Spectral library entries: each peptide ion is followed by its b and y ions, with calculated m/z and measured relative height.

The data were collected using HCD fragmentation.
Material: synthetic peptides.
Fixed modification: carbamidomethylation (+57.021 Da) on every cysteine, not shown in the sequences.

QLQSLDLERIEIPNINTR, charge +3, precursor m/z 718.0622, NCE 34
175.119	260	y_1
242.150	170	b_2
357.698	90	y_6++
370.208	40	b_3
503.294	40	y_4
535.304	50	y_9++
613.354	200	y_10++
617.337	60	y_5
677.875	80	y_11++
714.389	500	y_6
734.418	539	y_12++
791.931	509	y_13++
827.473	140	y_7
848.473	330	y_14++
891.989	999	y_15++
956.018	949	y_16++
956.516	779	y_8
1012.560	170	y_17++
1069.600	120	y_9

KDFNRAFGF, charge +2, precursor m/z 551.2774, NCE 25
166.086	250	y_1
223.108	140	y_2
244.129	100	b_2
370.176	70	y_3
391.198	40	b_3
440.227	300	b_7++
441.213	10	y_4
468.738	160	b_8++
597.314	40	y_5
661.342	40	b_5
711.357	130	y_6
732.379	90	b_6
858.426	480	y_7
879.447	70	b_7
936.469	60	b_8
973.453	999	y_8

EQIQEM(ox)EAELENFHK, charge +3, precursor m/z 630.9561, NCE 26
147.113	185	y_1
258.108	542	b_2
284.172	143	y_2
371.193	214	b_3
394.208	57	y_6++
431.240	57	y_3
494.248	128	y_8++
558.770	43	y_9++
632.287	385	y_10++
674.326	300	y_5
696.809	828	y_11++
760.838	999	y_12++
787.410	400	y_6
817.380	999	y_13++
881.409	143	y_14++
916.452	400	y_7
987.489	257	y_8
1116.532	171	y_9
1263.567	43	y_10

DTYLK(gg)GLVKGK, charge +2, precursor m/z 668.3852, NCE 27
147.113	90	y_1
204.134	559	y_2
217.082	160	b_2
332.229	509	y_3
380.145	370	b_3
422.274	70	y_7++
431.298	230	y_4
478.816	300	y_8++
493.229	210	b_4
544.382	60	y_5
560.348	999	y_9++
595.332	30	b_10++
601.403	959	y_6
610.872	480	y_10++
735.367	300	b_5
792.389	30	b_6
843.541	839	y_7
905.473	100	b_7
956.625	480	y_8
1004.541	300	b_8
1119.688	210	y_9
1132.636	90	b_9
1189.658	110	b_10

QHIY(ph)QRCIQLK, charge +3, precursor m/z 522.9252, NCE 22
147.113	120	y_1
260.197	60	y_2
266.125	100	b_2
379.209	30	b_3
409.239	20	y_6++
590.260	40	b_8++
594.783	440	y_8++
651.325	999	y_9++
654.289	50	b_9++
661.370	20	y_5
710.831	90	b_10++
719.855	100	y_10++

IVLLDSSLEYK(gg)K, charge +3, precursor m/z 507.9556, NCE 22
147.113	30	y_1
213.160	370	b_2
276.661	10	y_3++
326.244	70	b_3
341.182	20	y_4++
389.251	50	y_2
397.724	50	y_5++
439.328	20	b_4
441.240	10	y_6++
484.756	30	y_7++
542.269	90	y_8++
552.314	190	y_3
554.355	20	b_5
598.812	190	y_9++
641.387	10	b_6
655.354	999	y_10++
681.357	240	y_4
704.888	180	y_11++
728.419	40	b_7
794.441	60	y_5
841.503	10	b_8
881.473	30	y_6
968.505	40	y_7
970.546	10	b_9
1083.532	90	y_8
1196.616	10	y_9